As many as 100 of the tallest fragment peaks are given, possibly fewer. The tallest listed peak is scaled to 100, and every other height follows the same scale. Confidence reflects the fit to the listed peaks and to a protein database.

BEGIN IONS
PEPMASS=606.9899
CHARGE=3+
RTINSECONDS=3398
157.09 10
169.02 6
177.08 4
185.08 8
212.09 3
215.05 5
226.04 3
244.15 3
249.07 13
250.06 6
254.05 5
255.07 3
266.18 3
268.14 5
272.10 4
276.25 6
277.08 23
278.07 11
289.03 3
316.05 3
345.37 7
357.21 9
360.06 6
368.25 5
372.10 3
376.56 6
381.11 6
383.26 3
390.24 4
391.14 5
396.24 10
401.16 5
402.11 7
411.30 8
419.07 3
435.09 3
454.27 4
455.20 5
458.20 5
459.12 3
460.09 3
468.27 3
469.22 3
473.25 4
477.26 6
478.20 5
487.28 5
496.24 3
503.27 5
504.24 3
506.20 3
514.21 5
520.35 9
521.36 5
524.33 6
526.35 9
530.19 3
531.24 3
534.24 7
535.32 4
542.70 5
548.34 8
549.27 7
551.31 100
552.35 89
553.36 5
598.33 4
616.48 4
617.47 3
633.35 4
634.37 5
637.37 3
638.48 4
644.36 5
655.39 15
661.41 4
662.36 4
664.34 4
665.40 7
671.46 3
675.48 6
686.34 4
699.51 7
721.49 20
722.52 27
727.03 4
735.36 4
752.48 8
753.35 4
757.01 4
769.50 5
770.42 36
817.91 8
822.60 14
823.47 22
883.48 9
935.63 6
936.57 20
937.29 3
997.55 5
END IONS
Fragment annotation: 411.30 [y3], 526.35 [y4], 655.39 [y5], 770.42 [y6], 883.48 [y7], 997.55 [y8], 822.60 [b8], 936.57 [b9], 637.37 [y5-H2O], 157.09 [a2], 185.08 [y1 or b2], 752.48 [b14-H2O^2 or y6-H2O]
Peptide matches:
* ALPAVQQNNLDEDLIR[+10.0083] (99%)
PTMs: a heavy SILAC label on R16; Matched intensity: 18%; Backbone bonds with an ion: 6 of 15; Organism: Homo sapiens; Precursor neutral mass: 1817.948 Da; Stretches of unproven order: A1-N8, L14-R16

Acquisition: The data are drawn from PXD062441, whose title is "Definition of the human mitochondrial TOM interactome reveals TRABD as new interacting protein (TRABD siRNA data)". The sample was prepared from Homo sapiens. Conditions of this sample: strain: HEK293 Flp-In T-REx; material: whole cell lysate; medium: SILAC DMEM high glucose with 10% dialyzed FBS; time: 72 h after siRNA transfection; silac mix: TRABD siRNA versus non-targeting siRNA. Enzymatic digestion was performed using trypsin. Acquisition details: instrument Orbitrap Ascend, fragmentation HCD. The fragment scans are low resolution (about ±0.5 m/z).